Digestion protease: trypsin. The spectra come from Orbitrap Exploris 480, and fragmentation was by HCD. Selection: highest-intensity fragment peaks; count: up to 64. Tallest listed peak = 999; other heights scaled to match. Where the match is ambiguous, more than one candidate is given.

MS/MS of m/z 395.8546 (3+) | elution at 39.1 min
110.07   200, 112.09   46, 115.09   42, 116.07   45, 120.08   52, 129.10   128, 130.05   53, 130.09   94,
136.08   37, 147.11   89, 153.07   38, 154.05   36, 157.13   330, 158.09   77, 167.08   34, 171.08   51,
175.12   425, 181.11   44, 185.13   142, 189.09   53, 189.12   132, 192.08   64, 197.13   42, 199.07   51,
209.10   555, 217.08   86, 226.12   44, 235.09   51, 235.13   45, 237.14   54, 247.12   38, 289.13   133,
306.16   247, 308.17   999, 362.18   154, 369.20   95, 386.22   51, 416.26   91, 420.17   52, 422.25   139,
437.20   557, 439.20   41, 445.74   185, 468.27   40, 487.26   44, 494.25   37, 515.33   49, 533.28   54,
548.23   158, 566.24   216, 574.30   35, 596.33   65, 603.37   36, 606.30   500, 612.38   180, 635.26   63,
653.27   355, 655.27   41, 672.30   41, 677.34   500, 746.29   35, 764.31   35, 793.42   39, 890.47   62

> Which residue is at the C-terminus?
R (arginine).

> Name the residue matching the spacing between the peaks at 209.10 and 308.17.
Gap of 99.07 observed, consistent with residue mass 99.07 for valine (V).

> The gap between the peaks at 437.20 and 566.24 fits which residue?
The residue matching the gap of 129.04 is glutamate (E), residue mass 129.04.

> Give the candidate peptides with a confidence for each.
{"AHVPQSEMMR": "99%"}

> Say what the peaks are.
175.12 [y1] | 306.16 [y2] | 437.20 [y3] | 566.24 [y4] | 653.27 [y5] | 209.10 [b2] | 308.17 [b3] | 533.28 [b5] | 158.09 [y1-17] | 289.13 [y2-17] | 420.17 [y3-17] | 548.23 [y4-18] | 635.26 [y5-18] | 764.31 [y6-17] | 181.11 [a2] | 189.09 [internal SE-28] | 197.13 [internal VP] | 199.07 [internal SE-18] | 217.08 [internal SE] | 226.12 [internal PQ] | 237.14 [internal HV] | 110.07 [immonium H] | 112.09 [immonium R-17]

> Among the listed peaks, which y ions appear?
y1, y2, y3, y4 and y5.

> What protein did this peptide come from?
Elongation factor G (GQ588_08695, A0A857DHC2), residues 605 to 614.

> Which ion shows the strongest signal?
The peak at m/z 308.17 is b3: the first 3 residues (AHV), charge 1+.

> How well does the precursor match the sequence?
The expected m/z is 395.8550, making the error -0.9 ppm.